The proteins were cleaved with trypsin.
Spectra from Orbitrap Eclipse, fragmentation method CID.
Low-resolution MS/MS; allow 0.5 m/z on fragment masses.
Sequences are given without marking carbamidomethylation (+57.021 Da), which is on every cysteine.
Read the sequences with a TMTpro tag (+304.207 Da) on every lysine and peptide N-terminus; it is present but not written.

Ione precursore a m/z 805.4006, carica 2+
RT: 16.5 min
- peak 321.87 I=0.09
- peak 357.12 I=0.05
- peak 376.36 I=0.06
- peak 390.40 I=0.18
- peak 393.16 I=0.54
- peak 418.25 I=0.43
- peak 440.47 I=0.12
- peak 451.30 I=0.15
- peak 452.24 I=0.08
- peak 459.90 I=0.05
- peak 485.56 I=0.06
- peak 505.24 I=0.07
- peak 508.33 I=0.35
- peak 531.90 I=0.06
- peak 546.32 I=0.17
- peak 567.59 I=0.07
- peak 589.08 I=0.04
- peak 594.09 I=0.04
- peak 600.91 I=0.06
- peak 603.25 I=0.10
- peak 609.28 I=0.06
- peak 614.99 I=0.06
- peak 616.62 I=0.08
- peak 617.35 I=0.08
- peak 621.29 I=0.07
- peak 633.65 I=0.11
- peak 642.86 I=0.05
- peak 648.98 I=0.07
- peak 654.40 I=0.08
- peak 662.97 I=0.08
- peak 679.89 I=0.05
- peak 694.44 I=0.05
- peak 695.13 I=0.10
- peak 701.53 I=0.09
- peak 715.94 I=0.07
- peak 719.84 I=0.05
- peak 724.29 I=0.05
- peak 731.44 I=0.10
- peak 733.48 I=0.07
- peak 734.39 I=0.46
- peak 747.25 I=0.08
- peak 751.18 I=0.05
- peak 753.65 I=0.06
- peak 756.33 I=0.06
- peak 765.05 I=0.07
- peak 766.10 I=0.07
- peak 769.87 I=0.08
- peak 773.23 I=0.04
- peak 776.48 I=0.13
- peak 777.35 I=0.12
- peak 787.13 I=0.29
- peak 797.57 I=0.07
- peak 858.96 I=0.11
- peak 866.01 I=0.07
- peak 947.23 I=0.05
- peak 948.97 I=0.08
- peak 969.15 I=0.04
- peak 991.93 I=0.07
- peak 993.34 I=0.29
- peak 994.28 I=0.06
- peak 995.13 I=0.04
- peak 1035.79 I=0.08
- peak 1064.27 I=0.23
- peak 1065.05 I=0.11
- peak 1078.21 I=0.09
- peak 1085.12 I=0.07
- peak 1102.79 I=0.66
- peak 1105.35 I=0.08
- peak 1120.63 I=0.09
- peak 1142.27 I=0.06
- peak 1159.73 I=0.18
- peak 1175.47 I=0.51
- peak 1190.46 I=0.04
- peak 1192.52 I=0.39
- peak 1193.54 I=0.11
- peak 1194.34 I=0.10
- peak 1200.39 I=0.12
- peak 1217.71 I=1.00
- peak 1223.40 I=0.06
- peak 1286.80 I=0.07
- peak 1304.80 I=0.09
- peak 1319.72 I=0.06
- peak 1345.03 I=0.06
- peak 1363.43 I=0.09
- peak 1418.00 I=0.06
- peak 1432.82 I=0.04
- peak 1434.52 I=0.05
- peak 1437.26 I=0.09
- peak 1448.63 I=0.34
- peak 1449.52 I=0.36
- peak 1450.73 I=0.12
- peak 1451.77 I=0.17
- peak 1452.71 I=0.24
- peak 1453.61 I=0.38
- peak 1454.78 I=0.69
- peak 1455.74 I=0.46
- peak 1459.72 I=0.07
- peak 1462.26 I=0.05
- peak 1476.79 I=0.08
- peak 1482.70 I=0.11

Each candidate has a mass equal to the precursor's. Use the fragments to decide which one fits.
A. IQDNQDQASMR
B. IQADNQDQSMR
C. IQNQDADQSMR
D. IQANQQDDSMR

D, sequence IQANQQDDSMR.

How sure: 99%
Assigned peaks:
| m/z | ion |
|---|---|
| 390.40 | a(1) |
| 393.16 | y(3) |
| 418.25 | b(1) |
| 440.47 | y(7)(2+) |
| 508.33 | y(4) |
| 546.32 | b(2) |
| 617.35 | b(3) |
| 731.44 | b(4) |
| 751.18 | y(6) |
| 993.34 | y(8) |
| 994.28 | y(8) 13C |
| 1064.27 | y(9) |
| 1175.47 | y(10)-17 |
| 1192.52 | y(10) |
| 1193.54 | y(10) 13C |
| 1217.71 | b(8) |